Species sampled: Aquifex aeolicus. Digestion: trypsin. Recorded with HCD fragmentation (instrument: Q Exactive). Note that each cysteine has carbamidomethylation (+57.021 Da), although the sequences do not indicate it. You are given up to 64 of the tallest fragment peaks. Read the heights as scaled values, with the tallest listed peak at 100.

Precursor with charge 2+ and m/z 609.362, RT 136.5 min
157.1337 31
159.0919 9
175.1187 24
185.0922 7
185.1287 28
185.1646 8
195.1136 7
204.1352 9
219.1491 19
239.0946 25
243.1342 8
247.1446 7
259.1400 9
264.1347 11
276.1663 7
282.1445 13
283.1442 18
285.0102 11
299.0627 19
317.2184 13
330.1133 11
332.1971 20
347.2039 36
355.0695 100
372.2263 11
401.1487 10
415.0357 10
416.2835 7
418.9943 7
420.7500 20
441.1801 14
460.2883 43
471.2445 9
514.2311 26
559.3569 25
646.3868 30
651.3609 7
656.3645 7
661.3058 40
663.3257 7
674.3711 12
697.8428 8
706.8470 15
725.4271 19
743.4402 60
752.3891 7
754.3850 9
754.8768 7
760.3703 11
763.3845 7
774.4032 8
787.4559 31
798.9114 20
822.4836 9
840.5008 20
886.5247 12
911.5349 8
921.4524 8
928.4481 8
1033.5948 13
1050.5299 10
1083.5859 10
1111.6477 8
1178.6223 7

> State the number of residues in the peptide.
11 residues.

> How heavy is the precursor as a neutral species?
1216.709 Da = 2 × (m/z − 1.00728).

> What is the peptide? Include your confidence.
ALFVLEEVLGK (0.99)

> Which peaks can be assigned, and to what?
a(2) 157.13
b(2) 185.13
y(2) 204.14
y(3) 317.22
b(3) 332.20
y(4) 416.28
y(6)-H2O 656.36
y(6) 674.37
y(7) 787.46
y(8) 886.52
y(9) 1033.59

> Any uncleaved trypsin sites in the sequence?
No site was missed.

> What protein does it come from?
OmpA-like domain-containing protein (aq_182, O66568), residues 226 to 236.

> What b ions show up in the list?
b2 and b3.

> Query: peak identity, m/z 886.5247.
It is y(8) at m/z 886.5247: the last 8 residues (VLEEVLGK), charge 1+.